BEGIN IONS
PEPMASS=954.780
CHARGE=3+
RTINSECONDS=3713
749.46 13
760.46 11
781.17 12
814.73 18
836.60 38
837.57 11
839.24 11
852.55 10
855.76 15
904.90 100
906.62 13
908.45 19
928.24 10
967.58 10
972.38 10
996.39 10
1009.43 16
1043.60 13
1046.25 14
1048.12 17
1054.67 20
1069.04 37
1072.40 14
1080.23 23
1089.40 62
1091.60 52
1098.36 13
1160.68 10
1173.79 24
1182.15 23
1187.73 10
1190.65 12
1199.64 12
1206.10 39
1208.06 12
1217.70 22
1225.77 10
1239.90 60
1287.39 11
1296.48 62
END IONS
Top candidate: no confident match
Observed mass: 2861.318 Da

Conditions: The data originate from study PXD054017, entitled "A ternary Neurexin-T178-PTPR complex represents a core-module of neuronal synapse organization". The study covers Mus musculus and Rattus norvegicus. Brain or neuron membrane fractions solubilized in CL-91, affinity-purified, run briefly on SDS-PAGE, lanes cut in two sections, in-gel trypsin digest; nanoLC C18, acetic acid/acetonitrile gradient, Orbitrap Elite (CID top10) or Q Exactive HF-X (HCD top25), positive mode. Experimental condition: material: brain membrane fraction; treatment: affinity purification with anti-GRM4; method: Orbitrap Elite, CID top10. Proteins were subjected to digestion with trypsin. Fragmentation used: CID. Fragment masses are of low resolution, good to about 0.5 m/z.